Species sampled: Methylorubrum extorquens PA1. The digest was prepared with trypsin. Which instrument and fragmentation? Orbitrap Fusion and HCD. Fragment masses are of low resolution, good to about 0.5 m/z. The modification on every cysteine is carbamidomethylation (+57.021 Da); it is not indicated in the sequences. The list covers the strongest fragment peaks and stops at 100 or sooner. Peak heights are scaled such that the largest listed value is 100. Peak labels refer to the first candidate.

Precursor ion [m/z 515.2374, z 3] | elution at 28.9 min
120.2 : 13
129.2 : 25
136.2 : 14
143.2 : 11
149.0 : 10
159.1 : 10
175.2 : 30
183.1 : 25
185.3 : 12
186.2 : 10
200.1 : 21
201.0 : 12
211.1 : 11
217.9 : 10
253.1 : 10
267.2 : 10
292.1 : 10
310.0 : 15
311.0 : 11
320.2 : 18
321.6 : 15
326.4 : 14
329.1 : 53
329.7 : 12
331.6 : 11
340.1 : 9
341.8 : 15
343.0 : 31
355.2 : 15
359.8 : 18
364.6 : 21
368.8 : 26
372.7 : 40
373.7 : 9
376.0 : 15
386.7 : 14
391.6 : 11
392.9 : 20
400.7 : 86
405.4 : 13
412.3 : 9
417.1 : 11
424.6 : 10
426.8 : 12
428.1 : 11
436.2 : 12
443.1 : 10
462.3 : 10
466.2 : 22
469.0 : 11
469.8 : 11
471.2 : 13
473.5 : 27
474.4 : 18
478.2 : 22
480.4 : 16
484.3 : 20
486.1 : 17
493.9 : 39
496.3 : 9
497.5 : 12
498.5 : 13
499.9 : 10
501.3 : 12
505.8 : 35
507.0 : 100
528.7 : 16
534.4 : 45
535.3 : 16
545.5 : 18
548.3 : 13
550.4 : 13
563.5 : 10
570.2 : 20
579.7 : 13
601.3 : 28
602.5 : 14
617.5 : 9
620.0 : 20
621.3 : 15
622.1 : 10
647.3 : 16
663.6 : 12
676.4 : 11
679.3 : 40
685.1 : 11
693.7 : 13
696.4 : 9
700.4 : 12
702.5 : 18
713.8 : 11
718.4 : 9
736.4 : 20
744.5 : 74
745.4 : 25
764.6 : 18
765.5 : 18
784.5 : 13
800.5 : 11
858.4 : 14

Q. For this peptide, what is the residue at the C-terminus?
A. R (arginine).

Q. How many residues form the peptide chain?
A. 12 residues in total.

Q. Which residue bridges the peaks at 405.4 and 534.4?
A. A gap of 129.0 fits glutamate (E), residue mass 129.0.

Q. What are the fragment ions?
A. 175.2 (y1), 405.4 (y3), 534.4 (y4), 647.3 (y5), 744.5 (y6), 372.7 (y6++), 563.5 (y9++), 548.3 (b4), 343.0 (b5++), 800.5 (b6), 400.7 (b6++), 505.8 (b8++), 535.3 (y4 M+1), 745.4 (y6 M+1)

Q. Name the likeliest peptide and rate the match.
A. M[Oxidation]RDEHDPIEMVR, almost certain, 99%

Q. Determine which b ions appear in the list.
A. b4, b5, b6 and b8.